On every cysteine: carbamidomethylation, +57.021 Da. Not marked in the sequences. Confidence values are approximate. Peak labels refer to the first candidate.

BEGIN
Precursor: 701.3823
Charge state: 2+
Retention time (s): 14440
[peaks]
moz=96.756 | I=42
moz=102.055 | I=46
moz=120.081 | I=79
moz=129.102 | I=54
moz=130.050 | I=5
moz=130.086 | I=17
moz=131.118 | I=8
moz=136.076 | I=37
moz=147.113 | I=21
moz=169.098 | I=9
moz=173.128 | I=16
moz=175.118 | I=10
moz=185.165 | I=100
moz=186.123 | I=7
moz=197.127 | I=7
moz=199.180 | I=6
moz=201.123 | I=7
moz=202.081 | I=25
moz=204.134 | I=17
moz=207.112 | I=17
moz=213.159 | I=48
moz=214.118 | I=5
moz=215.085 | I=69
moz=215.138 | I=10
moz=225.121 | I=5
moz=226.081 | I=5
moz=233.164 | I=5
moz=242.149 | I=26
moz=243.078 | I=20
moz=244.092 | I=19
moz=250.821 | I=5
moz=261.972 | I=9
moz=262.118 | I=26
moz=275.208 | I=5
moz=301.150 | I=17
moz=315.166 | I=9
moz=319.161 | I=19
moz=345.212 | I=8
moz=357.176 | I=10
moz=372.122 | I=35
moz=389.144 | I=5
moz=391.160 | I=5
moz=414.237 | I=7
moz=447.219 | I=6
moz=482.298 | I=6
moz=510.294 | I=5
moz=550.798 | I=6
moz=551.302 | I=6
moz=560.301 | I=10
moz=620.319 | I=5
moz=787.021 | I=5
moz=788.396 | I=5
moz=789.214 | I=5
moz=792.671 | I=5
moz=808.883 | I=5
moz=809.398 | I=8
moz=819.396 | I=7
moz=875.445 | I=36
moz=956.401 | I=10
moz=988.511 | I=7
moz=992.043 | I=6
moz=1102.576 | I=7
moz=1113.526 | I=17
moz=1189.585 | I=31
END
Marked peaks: y1-H2O 129.10, y1-NH3 130.09, y1 147.11, a2 185.17, y2-H2O 186.12, y2 204.13, b2 213.16, y3-H2O 301.15, internal LSN 315.17, y3 319.16, internal LQD 357.18, b4 414.24, y4 447.22, b5-NH3 510.29, y5 560.30, y8 875.45, y10 1102.58
Candidate: VLSNLSDLLQDGK, 0.99
Bonds covered: 9 of 12
Protein: Dihydropteridine reductase (TRIADDRAFT_28401, B3S318)
Residues whose order the peaks leave open: V1-L2, S6-L8

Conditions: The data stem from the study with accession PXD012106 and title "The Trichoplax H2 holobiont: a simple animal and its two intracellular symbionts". Source species: Trichoplax sp. H2. The sample: material: whole animals. Digestion of the proteins employed trypsin. MS/MS on Q Exactive, fragmentation by HCD.